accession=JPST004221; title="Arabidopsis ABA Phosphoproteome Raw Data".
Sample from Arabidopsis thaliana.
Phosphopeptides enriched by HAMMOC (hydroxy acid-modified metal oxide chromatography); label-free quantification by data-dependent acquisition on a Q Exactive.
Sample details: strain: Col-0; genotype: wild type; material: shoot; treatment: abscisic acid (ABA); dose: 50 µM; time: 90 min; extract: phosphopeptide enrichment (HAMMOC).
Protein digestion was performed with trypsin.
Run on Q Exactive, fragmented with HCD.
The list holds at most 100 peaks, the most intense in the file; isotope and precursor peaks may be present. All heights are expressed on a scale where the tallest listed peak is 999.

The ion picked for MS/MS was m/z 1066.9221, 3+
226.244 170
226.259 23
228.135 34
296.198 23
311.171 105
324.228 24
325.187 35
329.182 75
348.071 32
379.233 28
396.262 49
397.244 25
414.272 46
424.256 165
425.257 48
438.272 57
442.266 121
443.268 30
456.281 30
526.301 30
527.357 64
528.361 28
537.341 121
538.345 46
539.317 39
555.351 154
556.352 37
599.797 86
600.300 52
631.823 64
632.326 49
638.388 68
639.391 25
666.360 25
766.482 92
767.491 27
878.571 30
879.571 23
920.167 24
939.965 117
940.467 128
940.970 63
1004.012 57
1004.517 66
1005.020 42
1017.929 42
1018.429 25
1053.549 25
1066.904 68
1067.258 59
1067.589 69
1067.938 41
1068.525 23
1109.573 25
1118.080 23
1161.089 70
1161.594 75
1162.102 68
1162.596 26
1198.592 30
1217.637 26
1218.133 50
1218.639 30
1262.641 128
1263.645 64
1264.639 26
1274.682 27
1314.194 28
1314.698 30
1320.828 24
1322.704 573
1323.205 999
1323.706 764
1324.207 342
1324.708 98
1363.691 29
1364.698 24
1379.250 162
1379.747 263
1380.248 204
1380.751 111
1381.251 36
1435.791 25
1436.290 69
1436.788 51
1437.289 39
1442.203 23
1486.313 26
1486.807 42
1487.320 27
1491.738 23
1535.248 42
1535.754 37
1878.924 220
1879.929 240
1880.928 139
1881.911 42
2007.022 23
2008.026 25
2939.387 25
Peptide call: AGVTILPLLSQVKPPSSFTPQEIEYLTNR
Estimated confidence: 0.99
Runners-up: none
Mods: none
Cleavages seen: 12 of 28
Measured neutral mass: 3197.744 Da
Termini: one end was not made by the enzyme
Order taken from the database: A1-V3, P7-L8, S10-Q11, P14-F18, P20-E24, Y25-R29
Peak annotations:
mz,ion
228.135,b3
311.171,b4-H2O
324.228,ILP internal
329.182,b4
414.272,a5
424.256,b5-H2O
425.257,b5-H2O iso1
442.266,b5
443.268,b5 iso1
527.357,a6
528.361,a6 iso1
537.341,b6-H2O
538.345,b6-H2O iso1
539.317,PLLSQ internal
555.351,b6
556.352,b6 iso1
631.823,y10^2
632.326,y10^2 iso1
638.388,PLLSQV internal
639.391,PLLSQV internal iso1
666.360,y5
878.571,b9
879.571,b9 iso1
939.965,y16^2
940.467,y16^2 iso1
940.970,y16^2 iso2
1004.012,y17^2
1004.517,y17^2 iso1
1005.020,y17^2 iso2
1053.549,y18^2
1161.089,y20^2
1161.594,y20^2 iso1
1162.102,y20^2 iso2
1162.596,y20^2 iso3
1217.637,y21^2
1218.133,y21^2 iso1
1218.639,y21^2 iso2
1262.641,y10
1263.645,y10 iso1
1264.639,y10 iso2
1320.828,b13
1322.704,y23^2
1323.205,y23^2 iso1
1323.706,y23^2 iso2
1324.207,y23^2 iso3
1363.691,y11
1364.698,y11 iso1
1379.250,y24^2
1379.747,y24^2 iso1
1380.248,y24^2 iso2
1380.751,y24^2 iso3
1435.791,y25^2
1436.290,y25^2 iso1
1436.788,y25^2 iso2
1437.289,y25^2 iso3
1486.313,y26^2
1486.807,y26^2 iso1
1487.320,y26^2 iso2
1878.924,y16
1879.929,y16 iso1
1880.928,y16 iso2
2007.022,y17
2008.026,y17 iso1